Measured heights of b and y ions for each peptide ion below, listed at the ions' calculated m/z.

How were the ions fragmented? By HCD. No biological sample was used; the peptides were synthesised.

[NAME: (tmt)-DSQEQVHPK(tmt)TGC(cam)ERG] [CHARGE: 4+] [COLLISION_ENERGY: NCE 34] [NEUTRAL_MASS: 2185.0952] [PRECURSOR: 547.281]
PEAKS
567.300 100% y_8^2+
635.830 23% y_9^2+
817.389 17% b_5
916.457 15% b_6
560.288 10% b_3
689.330 9% b_4
424.222 8% y_9^3+
685.364 7% y_10^2+
527.262 5% b_7^2+
432.229 4% b_2
518.774 4% y_7^2+
749.393 4% y_11^2+
378.536 2% y_8^3+
679.283 2% y_6
232.140 1% y_2
578.235 1% y_5
1133.594 1% y_8

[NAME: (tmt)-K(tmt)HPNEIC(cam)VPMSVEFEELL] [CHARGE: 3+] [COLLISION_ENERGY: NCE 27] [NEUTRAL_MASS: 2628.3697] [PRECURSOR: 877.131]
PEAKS
718.908 100% b_8^2+
990.526 75% b_13^2+
832.954 30% b_10^2+
926.005 25% b_12^2+
669.374 21% b_7^2+
876.471 19% b_11^2+
1193.103 14% b_16^2+
1064.060 11% b_14^2+
1128.582 11% b_15^2+
245.186 10% y_2
132.102 6% y_1
1436.808 6% b_8
589.358 5% b_6^2+
374.229 3% y_3

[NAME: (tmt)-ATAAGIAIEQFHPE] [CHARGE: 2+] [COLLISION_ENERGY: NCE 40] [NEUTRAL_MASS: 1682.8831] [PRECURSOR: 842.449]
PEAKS
785.472 100% b_7
601.351 83% b_5
714.435 68% b_6
245.113 51% y_2
544.329 26% b_4
898.556 24% b_8
1027.599 24% b_9
473.292 23% b_3
402.255 16% b_2
301.207 15% b_1
1155.657 12% b_10
382.172 9% y_3
1302.725 2% b_11
148.060 1% y_1

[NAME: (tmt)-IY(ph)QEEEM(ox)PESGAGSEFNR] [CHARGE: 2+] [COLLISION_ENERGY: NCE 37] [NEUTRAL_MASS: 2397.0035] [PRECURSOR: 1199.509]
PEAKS
1150.512 100% y_11
343.254 99% b_1
1101.470 72% b_6
924.417 57% y_9
972.428 53% b_5
586.284 48% b_2
175.119 47% y_1
843.385 46% b_4
436.230 42% y_3
714.343 33% b_3
837.385 32% y_8
709.326 29% y_6
780.363 18% y_7
565.273 16% y_4
652.305 13% y_5
289.162 12% y_2
1248.506 10% b_7
1474.601 7% b_9
1053.460 6% y_10
1297.548 4% y_12
1426.590 4% y_13

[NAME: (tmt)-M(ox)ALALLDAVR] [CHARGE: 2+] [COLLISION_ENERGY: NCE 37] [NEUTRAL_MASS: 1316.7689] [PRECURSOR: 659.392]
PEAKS
345.224 100% y_3
175.119 53% y_1
941.578 39% y_9
870.541 17% y_8
757.457 16% y_7
632.364 15% b_4
745.448 13% b_5
377.206 9% b_1
973.559 9% b_7
686.420 8% y_6
460.251 6% y_4
561.327 6% b_3
448.243 5% b_2
1044.596 5% b_8
274.187 4% y_2
573.336 4% y_5
858.532 3% b_6
1143.665 1% b_9